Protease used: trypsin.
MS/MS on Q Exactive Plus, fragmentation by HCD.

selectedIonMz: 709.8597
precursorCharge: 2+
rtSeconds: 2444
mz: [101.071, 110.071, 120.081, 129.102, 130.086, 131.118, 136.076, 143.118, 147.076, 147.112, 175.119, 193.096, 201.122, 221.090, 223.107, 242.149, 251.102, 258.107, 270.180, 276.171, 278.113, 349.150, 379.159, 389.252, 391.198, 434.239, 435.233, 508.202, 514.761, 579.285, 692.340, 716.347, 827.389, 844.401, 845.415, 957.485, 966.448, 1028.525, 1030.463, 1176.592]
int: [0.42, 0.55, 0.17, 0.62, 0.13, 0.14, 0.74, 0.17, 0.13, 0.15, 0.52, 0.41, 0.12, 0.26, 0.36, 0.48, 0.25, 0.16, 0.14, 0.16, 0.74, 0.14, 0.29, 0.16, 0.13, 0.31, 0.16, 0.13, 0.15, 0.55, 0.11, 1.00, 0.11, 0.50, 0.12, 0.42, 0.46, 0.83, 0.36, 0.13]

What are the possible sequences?
GYGIALQHGSPYR
Match confidence: 99%

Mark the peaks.
716.347 y6
1028.525 y9
278.113 b3
136.076 immonium Y
110.071 immonium H
579.285 y5
175.119 y1
844.401 y7
242.149 LQ internal
101.071 immonium Q
957.485 y8
193.096 a2
221.090 b2
435.233 y3
514.761 y9(2+)
391.198 b4
827.389 y7-NH3

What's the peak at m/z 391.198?
m/z: 391.198 | Ion: b4 | Description: the first 4 residues (GYGI), charge 1+

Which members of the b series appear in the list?
b2, b3 and b4.

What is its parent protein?
Glutamate receptor ionotropic, delta-1 (GRID1, Q9ULK0), residues 769 to 781 (other genes whose proteins hold it: 1).